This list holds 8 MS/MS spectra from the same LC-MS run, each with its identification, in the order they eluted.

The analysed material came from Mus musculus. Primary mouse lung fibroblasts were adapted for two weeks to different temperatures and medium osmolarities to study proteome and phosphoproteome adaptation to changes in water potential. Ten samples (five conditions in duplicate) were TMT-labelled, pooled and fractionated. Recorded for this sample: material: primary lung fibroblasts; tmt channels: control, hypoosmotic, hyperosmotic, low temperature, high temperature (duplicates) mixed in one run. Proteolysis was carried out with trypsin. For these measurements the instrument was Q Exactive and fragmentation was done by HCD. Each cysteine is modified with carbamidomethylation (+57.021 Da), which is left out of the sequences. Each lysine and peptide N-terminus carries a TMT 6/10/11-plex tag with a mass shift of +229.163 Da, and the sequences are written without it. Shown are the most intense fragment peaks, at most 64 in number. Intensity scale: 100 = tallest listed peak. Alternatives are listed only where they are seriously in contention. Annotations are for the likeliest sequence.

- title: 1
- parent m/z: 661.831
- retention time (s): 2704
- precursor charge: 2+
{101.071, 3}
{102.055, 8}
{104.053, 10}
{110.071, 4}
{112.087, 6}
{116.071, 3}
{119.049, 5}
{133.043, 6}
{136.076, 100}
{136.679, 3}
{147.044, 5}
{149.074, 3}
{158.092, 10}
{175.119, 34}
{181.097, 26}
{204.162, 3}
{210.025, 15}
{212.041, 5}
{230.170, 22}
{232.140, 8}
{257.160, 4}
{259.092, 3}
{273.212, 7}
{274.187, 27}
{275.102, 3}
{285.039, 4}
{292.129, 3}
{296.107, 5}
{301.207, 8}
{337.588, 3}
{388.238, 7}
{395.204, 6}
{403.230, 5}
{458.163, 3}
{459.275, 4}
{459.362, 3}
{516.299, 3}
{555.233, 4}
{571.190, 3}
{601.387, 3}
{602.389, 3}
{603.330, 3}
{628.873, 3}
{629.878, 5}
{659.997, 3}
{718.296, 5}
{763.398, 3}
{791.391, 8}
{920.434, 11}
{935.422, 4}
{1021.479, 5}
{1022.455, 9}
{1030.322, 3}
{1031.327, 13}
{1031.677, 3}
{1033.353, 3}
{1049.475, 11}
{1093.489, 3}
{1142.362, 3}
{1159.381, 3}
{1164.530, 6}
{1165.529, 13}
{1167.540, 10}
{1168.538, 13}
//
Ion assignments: 175.119 y1 +R; 274.187 y2 +V; 403.230 y3 +E; 935.422 y9; 1022.455 y10 +S; 301.207 b1 +A; 388.238 b2 +S; 459.275 b3 +A; 516.299 b4 +G; 603.330 b5 +S; 791.391 b7 +GM; 920.434 b8 +E; 1049.475 b9 +E; 158.092 y1-NH3; 257.160 y2-NH3; 273.212 a1; 763.398 a7; 1021.479 a9; 102.055 imm. E; 104.053 imm. M; 112.087 imm. R-NH3; 230.170 cleaved tag
Potential peptides:
1) ASAGSGMEEVR: 0.99

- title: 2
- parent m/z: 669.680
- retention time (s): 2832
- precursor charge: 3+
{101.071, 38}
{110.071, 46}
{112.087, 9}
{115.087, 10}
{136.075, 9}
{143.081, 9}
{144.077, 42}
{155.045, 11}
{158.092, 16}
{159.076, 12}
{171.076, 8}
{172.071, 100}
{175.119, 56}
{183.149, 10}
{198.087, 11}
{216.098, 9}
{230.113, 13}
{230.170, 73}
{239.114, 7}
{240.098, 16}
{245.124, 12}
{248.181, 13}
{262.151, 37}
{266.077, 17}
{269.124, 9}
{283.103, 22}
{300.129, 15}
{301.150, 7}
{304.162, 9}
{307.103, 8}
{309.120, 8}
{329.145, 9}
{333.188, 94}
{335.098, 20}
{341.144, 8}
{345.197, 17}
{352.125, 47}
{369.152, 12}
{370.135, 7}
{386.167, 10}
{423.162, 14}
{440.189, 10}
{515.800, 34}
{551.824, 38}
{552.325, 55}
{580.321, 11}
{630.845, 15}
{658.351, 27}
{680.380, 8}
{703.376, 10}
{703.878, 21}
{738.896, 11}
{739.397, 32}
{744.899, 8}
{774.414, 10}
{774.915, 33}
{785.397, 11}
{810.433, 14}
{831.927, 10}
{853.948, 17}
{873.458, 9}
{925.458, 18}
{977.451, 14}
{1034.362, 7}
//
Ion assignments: 175.119 y1 +R; 262.151 y2 +S; 977.451 y8; 831.927 y12++; 345.197 b1 +D; 515.800 b5++; 580.321 b6++ +E; 630.845 b7++ +T; 680.380 b8++ +V; 744.899 b9++ +E; 873.458 b11++ +QE; 158.092 y1-NH3; 245.124 y2-NH3; 101.071 imm. Q; 112.087 imm. R-NH3; 230.170 cleaved tag
Potential peptides:
1) DVKNDETVEQESR: 0.99

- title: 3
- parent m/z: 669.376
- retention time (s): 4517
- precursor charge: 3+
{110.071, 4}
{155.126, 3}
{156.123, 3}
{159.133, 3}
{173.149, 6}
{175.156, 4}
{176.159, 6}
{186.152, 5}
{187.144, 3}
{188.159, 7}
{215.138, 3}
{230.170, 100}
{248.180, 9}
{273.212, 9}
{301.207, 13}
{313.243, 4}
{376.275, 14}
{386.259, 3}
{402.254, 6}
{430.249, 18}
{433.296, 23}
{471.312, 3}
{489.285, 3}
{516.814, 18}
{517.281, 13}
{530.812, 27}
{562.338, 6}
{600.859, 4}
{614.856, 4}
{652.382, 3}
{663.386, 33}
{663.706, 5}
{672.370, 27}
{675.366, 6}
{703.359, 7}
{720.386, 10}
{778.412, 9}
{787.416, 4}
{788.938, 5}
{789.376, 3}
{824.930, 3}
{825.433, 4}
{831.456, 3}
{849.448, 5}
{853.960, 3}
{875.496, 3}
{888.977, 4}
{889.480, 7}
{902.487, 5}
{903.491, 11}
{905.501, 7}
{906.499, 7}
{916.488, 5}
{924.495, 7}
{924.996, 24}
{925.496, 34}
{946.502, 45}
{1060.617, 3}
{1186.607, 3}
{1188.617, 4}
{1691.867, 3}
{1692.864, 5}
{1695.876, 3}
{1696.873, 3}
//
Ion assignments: 376.275 y1 +K; 433.296 y2 +G; 562.338 y3 +E; 663.386 y4 +T; 778.412 y5 +D; 849.448 y6 +A; 946.502 y7 +P; 652.382 y8++ +K; 788.938 y10++ +SW; 301.207 b1 +A; 430.249 b2 +E; 517.281 b3 +S; 703.359 b4 +W; 1060.617 b5 +K; 530.812 b5++; 614.856 b7++ +PA; 672.370 b8++ +D; 787.416 b10++ +TE; 273.212 a1; 402.254 a2; 489.285 a3; 675.366 a4; 230.170 cleaved tag
Potential peptides:
1) AESWKPADTEGK: 0.99

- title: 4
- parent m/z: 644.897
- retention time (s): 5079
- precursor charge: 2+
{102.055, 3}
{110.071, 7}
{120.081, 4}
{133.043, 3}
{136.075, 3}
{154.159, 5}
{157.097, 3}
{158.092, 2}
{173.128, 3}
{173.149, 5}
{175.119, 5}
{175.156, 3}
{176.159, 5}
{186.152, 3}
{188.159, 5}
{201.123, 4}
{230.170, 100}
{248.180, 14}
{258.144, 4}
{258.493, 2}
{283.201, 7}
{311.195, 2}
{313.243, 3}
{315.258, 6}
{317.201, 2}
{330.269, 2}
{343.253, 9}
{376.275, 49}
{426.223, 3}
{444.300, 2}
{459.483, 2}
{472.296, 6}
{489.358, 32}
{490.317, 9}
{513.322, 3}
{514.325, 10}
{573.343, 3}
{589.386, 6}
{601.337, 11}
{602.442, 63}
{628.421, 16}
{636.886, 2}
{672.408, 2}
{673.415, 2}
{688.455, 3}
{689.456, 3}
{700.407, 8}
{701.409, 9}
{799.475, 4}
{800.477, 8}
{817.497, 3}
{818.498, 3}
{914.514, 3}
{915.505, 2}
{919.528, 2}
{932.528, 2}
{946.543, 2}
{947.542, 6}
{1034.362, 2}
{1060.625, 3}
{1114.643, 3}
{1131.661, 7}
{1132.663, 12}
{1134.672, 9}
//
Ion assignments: 376.275 y1 +K; 490.317 y2 +N; 589.386 y3 +V; 688.455 y4 +V; 817.497 y5 +E; 946.543 y6 +E; 343.253 b1 +L; 472.296 b2 +E; 601.337 b3 +E; 700.407 b4 +V; 799.475 b5 +V; 800.477 y5-NH3; 315.258 a1; 444.300 a2; 573.343 a3; 672.408 a4; 102.055 imm. E; 230.170 cleaved tag; 818.498 y5 M+1
Potential peptides:
1) LEEVVNK: 0.99

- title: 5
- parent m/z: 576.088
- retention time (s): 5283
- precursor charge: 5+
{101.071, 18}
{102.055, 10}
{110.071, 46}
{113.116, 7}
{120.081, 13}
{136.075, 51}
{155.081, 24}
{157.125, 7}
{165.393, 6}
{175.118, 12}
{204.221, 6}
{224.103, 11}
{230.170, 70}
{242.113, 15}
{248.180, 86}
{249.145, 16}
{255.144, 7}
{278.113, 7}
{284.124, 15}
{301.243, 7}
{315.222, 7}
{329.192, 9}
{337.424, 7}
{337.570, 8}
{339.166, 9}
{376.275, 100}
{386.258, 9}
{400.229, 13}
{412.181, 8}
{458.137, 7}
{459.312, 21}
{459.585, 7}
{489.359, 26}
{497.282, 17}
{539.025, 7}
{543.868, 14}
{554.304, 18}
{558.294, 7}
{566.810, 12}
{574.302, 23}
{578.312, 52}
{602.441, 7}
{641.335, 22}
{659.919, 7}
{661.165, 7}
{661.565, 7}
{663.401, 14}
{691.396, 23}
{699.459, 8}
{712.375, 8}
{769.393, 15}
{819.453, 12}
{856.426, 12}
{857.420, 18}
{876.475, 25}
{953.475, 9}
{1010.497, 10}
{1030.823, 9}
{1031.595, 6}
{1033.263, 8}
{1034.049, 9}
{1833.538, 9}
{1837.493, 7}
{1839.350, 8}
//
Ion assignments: 175.118 y1 +R; 329.192 y3 +GP; 400.229 y4 +A; 497.282 y5 +P; 249.145 y5++; 554.304 y6 +G; 641.335 y7 +S; 712.375 y8 +A; 769.393 y9 +G; 856.426 y10 +S; 953.475 y11 +P; 1010.497 y12 +G; 578.312 b4; 691.396 b5 +L; 819.453 b6 +Q; 876.475 b7 +G; 255.144 y2-NH3; 663.401 a5; 224.103 internal PGS-H2O; 242.113 internal PGS; 284.124 internal PGE; 339.166 internal PPGS; 412.181 internal PGEQ; 101.071 imm. Q; 102.055 imm. E; 120.081 imm. F; 230.170 cleaved tag
Potential peptides:
1) GFSGLQGPPGSPGSPGEQGPSGASGPAGPR: 0.99

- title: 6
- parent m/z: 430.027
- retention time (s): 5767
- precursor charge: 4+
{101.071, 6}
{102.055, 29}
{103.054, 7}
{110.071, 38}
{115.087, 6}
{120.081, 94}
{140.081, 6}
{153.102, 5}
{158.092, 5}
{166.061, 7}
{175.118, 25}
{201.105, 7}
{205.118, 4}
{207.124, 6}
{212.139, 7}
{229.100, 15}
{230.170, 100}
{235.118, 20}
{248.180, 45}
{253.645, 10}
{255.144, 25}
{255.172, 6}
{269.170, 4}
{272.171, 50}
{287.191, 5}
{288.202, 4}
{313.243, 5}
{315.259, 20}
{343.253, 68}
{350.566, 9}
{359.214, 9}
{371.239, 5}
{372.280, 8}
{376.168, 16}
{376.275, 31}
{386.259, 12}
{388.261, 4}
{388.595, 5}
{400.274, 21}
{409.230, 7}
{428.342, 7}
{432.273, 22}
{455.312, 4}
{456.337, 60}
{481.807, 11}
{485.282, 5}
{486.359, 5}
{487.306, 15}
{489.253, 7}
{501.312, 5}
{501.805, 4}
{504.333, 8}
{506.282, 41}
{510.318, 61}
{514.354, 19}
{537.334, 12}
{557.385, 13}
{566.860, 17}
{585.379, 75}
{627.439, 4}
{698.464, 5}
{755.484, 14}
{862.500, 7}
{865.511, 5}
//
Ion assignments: 175.118 y1 +R; 272.171 y2 +P; 409.230 y3 +H; 205.118 y3++; 506.282 y4 +P; 253.645 y4++; 432.273 y5++ +K; 481.807 y6++ +V; 510.318 y7++ +G; 566.860 y8++ +L; 343.253 b1 +L; 456.337 b2 +L; 585.379 b3 +E; 698.464 b4 +L; 755.484 b5 +G; 158.092 y1-NH3; 255.144 y2-NH3; 489.253 y4-NH3; 501.805 y7-NH3++; 315.259 a1; 428.342 a2; 557.385 a3; 207.124 internal PH-CO; 235.118 internal PH; 514.354 internal GVK; 627.439 internal LGVK; 102.055 imm. E; 110.071 imm. H; 230.170 cleaved tag
Potential peptides:
1) LLELGVKPHPR: 0.99

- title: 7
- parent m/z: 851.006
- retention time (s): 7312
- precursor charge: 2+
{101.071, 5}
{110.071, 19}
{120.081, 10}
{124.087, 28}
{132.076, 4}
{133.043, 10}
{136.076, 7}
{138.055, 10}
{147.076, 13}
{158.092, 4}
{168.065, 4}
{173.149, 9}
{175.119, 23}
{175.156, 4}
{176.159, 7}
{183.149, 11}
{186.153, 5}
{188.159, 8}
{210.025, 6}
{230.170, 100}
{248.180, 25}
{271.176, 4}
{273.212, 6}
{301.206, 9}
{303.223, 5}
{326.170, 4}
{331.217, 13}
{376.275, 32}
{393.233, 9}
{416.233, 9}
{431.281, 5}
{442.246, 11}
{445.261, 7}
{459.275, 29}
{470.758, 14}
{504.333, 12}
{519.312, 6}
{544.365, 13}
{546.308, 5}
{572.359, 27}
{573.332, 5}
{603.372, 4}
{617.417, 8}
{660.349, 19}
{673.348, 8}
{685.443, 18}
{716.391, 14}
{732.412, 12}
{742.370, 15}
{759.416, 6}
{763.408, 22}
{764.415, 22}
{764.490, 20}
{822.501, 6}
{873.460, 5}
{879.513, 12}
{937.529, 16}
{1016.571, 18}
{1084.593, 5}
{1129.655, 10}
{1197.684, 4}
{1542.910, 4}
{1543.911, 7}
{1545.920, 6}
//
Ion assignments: 376.275 y1 +K; 504.333 y2 +Q; 617.417 y3 +L; 764.490 y4 +F; 879.513 y5 +D; 1016.571 y6 +H; 1129.655 y7 +I; 331.217 b1 +T; 459.275 b2 +Q; 572.359 b3 +I; 685.443 b4 +I; 822.501 b5 +H; 937.529 b6 +D; 1084.593 b7 +F; 1197.684 b8 +L; 442.246 b2-NH3; 303.223 a1; 431.281 a2; 544.365 a3; 101.071 imm. Q; 110.071 imm. H; 120.081 imm. F; 230.170 cleaved tag
Potential peptides:
1) TQIIHDFLQK: 0.99

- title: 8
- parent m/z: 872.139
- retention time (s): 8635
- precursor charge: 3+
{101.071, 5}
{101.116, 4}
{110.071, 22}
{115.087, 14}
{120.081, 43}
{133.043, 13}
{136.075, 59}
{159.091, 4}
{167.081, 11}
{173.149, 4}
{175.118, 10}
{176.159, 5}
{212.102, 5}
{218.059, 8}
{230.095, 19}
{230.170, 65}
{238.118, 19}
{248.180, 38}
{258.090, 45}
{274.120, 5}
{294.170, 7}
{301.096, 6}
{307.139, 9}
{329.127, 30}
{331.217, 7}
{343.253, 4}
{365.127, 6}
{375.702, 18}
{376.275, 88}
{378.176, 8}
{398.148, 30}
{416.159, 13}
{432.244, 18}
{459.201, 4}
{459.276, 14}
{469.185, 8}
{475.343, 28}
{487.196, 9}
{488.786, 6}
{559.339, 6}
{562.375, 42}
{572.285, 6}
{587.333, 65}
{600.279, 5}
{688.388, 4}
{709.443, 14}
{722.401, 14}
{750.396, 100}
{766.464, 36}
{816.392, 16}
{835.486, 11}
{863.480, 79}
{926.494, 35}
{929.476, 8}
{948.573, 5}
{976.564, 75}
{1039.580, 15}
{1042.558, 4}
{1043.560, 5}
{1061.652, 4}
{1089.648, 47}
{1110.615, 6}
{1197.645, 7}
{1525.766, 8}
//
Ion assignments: 376.275 y1 +K; 475.343 y2 +V; 562.375 y3 +S; 709.443 y4 +F; 766.464 y5 +G; 926.494 y6 +C; 1039.580 y7 +L; 1110.615 y8 +A; 1197.645 y9 +S; 1525.766 y12 +PCA; 331.217 b1 +T; 459.276 b3 +GA; 587.333 b4 +Q; 750.396 b5 +Y; 863.480 b6 +I; 976.564 b7 +L; 1089.648 b8 +L; 559.339 a4; 722.401 a5; 835.486 a6; 948.573 a7; 1061.652 a8; 218.059 internal CG; 230.095 internal PC-CO; 258.090 internal PC; 274.120 internal LC; 329.127 internal PCA; 365.127 internal CGF; 416.159 internal PCAS; 487.196 internal PCASA; 600.279 internal PCASAL; 101.071 imm. Q; 120.081 imm. F; 133.043 imm. C(cam); 136.075 imm. Y; 230.170 cleaved tag
Potential peptides:
1) TGAQYILLPCASALCGFSVK: 0.99